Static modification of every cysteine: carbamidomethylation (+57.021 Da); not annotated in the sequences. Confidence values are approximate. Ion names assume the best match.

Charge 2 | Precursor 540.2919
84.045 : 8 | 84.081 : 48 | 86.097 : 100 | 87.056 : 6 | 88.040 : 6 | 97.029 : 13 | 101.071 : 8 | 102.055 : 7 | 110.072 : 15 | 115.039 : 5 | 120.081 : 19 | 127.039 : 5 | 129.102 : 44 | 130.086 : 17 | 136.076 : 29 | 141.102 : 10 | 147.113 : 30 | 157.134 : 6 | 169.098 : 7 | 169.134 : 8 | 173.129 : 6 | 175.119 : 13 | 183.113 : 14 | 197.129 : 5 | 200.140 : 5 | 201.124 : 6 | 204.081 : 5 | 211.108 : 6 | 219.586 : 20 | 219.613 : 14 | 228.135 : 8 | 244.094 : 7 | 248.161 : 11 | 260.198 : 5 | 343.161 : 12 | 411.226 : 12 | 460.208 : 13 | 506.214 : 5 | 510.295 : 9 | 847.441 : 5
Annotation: 86.097: immonium L/I, 84.081: immonium K-NH3, 129.102: y1-H2O, 147.113: y1, 136.076: immonium Y, 130.086: y1-NH3, 343.161: b3, 411.226: y3, 248.161: y2, 510.295: y4, 228.135: b2, 101.071: immonium Q, 84.045: immonium Q-NH3, 244.094: internal-DQ, 88.040: immonium D, 87.056: immonium N, 211.108: b2-NH3, 200.140: a2
Candidate peptides:
#1 LNDQVVYTK [near certain, 99%]
Molecular formula: C48H78N12O16 | Theoretical neutral mass: 1078.5659 Da | Precursor mass error: +3.1 ppm | Intensity explained: 64% | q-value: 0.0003

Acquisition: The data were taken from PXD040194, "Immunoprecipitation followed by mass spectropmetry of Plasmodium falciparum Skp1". In terms of species, the sample is from Plasmodium falciparum 3D7. Peptides were produced with trypsin as the protease. For these measurements the instrument was Q Exactive HF and fragmentation was done by HCD.